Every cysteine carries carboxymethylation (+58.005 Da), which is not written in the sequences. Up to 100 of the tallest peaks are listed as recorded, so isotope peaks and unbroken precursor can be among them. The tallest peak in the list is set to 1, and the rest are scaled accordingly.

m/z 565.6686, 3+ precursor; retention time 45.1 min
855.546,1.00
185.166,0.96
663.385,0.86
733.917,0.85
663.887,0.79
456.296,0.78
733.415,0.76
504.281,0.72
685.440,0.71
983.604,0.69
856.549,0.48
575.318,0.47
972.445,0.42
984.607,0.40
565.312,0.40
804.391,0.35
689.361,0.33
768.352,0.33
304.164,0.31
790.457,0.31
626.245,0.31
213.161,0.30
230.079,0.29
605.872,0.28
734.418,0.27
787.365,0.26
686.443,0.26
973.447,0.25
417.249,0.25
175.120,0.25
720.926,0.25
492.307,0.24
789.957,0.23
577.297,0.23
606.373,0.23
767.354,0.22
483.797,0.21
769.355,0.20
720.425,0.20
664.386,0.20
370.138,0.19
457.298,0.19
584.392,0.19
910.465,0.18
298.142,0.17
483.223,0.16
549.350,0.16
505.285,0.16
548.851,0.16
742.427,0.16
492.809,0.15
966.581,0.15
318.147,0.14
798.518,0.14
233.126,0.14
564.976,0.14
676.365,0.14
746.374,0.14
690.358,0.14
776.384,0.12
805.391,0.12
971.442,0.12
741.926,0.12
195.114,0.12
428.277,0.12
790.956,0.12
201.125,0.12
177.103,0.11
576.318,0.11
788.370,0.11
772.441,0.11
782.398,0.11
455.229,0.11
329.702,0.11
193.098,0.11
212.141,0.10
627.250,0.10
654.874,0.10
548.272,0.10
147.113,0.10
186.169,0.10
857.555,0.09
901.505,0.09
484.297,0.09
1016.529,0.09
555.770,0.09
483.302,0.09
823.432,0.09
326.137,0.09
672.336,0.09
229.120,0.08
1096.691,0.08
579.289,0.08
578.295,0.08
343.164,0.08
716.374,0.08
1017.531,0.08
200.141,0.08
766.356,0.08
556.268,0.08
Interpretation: VLR(cit)DNIQGITKPAIR (0.90)
Molecular formula: C74H131N23O22
Monoisotopic mass: 1693.9839 Da
Error: +0.0 ppm
Explained intensity: 57%
Precursor neutral mass: 1693.984 Da
Explained peaks: y1+ = 175.120 | a2+ = 185.166 | a2+ 13C = 186.169 | b2+ = 213.161 | int DN = 230.079 | int DNI = 343.164 | y8++ = 428.277 | y4+ = 456.296 | y4+ 13C = 457.298 | y9-H2O++ = 483.302 | y9-NH3++ = 483.797 | y9-NH3++ 13C = 484.297 | y9++ = 492.307 | y9++ 13C = 492.809 | y10++ = 548.851 | y10++ 13C = 549.350 | y5+ = 584.392 | y11++ = 605.872 | y11++ 13C = 606.373 | y12-NH3++ = 654.874 | y12++ = 663.385 | y12++ 13C = 663.887 | y12++ 13C2 = 664.386 | y6+ = 685.440 | y6+ 13C = 686.443 | y13-NH3++ = 733.415 | y13-NH3++ 13C = 733.917 | y13-NH3++ 13C2 = 734.418 | y13++ = 741.926 | y13++ 13C = 742.427 | y14-NH3++ = 789.957 | y14-NH3++ 13C = 790.457 | y14-NH3++ 13C2 = 790.956 | y7+ = 798.518 | b7-NH3+ = 823.432 | y8+ = 855.546 | y8+ 13C = 856.549 | y8+ 13C2 = 857.555 | y9-NH3+ = 966.581 | y9+ = 983.604 | y9+ 13C = 984.607 | y10+ = 1096.691

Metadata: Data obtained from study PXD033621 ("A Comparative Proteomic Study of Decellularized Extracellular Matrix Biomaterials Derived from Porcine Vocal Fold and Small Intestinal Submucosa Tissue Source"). The sample originates from Sus scrofa. Conditions of this sample: material: vocal fold; treatment: decellularized. The proteins underwent trypsin digestion. Mass spectrometer: Orbitrap Fusion.